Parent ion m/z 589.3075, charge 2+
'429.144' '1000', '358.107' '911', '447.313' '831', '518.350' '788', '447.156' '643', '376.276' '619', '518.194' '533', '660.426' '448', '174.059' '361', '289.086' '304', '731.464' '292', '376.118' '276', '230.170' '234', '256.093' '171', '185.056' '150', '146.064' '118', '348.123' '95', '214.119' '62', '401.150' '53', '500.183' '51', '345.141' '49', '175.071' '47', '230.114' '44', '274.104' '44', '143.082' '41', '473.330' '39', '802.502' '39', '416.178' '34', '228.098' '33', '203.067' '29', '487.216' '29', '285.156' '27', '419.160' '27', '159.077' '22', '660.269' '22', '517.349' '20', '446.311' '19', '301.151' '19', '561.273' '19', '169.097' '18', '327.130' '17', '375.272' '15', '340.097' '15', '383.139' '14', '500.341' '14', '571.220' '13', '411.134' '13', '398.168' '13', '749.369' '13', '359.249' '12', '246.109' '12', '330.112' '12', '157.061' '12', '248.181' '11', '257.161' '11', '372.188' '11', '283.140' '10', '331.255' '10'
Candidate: (ac)-MDSAAAAAAK(tmt) - very high, 99%
Modified residues: acetylation on the N-terminus and a TMT 6/10/11-plex tag on K10; Formula: C46[13C]4H85N12[15N]O17S; Calculated monoisotopic mass: 1176.6012 Da; Intensity explained: 95%; Source protein: Calbindin-32 (Cbp53E, P41044); Location: 1-10; Neutral mass: 1176.600 Da
Fragment assignments:
- y1, 376.276
- y2, 447.313
- y3, 518.350
- y5, 660.426
- y6, 731.464
- y7, 802.502
- b1, 174.059
- b2, 289.086
- b3, 376.118
- b4, 447.156
- b5, 518.194
- b7, 660.269
- y1-NH3, 359.249
- y3-H2O, 500.341
- b3-H2O, 358.107
- b4-H2O, 429.144
- b5-H2O, 500.183
- b6-H2O, 571.220
- a1, 146.064
- a3, 348.123
- a4, 419.160
- internal-AA, 143.082
- internal-SA, 159.077
- internal-DS-CO, 175.071
- internal-DS-H2O, 185.056
- internal-DS, 203.067
- internal-AAA, 214.119
- internal-SAA, 230.114
- internal-DSA-H2O, 256.093
- internal-DSA, 274.104
- internal-AAAA, 285.156
- internal-SAAA, 301.151
- internal-DSAA, 345.141
- whole tag, 230.170

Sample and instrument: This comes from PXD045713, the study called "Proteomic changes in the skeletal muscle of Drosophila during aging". Organism: Drosophila melanogaster. Sample details: run type: fraction series; strain: w1118; material: thorax (skeletal muscle), male; mixed conditions: age 1 week and 8 weeks; fraction: 3. Digest: trypsin. These are HCD spectra acquired on Orbitrap Fusion.